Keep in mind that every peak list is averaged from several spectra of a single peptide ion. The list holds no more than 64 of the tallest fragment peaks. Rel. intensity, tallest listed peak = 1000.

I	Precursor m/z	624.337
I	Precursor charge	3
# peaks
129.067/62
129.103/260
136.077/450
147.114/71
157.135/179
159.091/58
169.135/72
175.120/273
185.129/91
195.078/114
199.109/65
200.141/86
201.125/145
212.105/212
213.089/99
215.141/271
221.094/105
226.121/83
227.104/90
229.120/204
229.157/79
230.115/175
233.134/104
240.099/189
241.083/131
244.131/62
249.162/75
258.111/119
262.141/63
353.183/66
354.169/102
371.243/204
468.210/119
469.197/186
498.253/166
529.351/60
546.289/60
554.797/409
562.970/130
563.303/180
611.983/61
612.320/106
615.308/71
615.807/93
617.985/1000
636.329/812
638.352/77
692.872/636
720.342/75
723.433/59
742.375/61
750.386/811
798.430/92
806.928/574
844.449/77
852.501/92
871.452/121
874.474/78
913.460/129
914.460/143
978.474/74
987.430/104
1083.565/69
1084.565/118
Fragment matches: 175.120 (y1), 529.351 (y5), 723.433 (y7), 562.970 (y15^3), 185.129 (b2), 157.135 (a2), 563.303 (y15^3 13C)
Putative peptide: AIPEMHELNIGHAIIGR 90%
Formula: C82H135N25O23S
Monoisotopic mass: 1869.9883 Da
Share of listed intensity explained: 9%
Backbone bonds with an ion: 4 of 16
Source protein: Pyridoxine 5'-phosphate synthase (pdxJ, P0A794)
Position in protein: 205-221
Taxon: Escherichia coli
Order not fixed by the main ion series: A1-I2, P3-I10, G11-H12, A13-G16

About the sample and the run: The sample material stems from Escherichia coli. Which fragmentation method? HCD.